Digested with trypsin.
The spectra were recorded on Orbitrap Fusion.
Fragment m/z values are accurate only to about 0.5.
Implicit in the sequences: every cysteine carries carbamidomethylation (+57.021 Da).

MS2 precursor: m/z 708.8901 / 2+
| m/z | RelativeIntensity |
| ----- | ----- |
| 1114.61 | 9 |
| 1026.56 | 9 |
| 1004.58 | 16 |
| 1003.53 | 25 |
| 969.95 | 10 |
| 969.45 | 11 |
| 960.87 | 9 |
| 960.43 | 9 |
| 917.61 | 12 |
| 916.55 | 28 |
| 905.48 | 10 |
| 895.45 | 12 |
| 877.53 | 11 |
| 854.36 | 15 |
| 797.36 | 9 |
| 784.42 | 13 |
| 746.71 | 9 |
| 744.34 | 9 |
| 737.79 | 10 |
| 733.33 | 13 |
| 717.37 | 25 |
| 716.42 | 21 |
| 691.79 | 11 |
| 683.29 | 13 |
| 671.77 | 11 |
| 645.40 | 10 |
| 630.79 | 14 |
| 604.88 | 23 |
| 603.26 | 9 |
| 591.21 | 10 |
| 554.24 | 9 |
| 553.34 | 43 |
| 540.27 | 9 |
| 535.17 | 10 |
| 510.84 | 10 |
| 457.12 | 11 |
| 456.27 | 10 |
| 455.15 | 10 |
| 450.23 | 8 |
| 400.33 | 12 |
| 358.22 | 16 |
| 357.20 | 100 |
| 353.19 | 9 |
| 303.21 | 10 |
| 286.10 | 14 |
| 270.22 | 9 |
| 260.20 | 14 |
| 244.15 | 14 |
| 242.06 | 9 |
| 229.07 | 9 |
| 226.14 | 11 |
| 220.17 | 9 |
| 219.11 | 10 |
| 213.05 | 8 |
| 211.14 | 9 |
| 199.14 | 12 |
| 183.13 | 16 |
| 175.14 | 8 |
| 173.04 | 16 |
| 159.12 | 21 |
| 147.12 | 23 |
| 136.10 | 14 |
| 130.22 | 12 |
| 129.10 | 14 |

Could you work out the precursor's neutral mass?
From (m/z − 1.00728) × 2 we get 1415.766 Da.

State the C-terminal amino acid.
Lysine, written K.

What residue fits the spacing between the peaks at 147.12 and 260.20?
The spacing comes out at 113.08. That corresponds to leucine or isoleucine (L/I), residue mass 113.08.

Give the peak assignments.
147.12 y1 | 260.20 y2 | 357.20 y3 | 456.27 y4 | 553.34 y5 | 716.42 y6 | 916.55 y8 | 1003.53 y9 | 286.10 b3 | 129.10 y1-H2O | 1114.61 y10-NH3 | 683.29 b7-H2O | 136.10 imm. Y | 358.22 y3 isotope | 554.24 y5 isotope | 917.61 y8 isotope | 1004.58 y9 isotope

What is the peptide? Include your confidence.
{"IGDQSSIYPVPIK": "99%"}

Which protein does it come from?
DUF6603 domain-containing protein (Tery_1092, Q116W6), residues 843 to 855.

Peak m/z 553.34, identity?
What appears at m/z 553.34 is y5, namely the last 5 residues (PVPIK), charge 1+.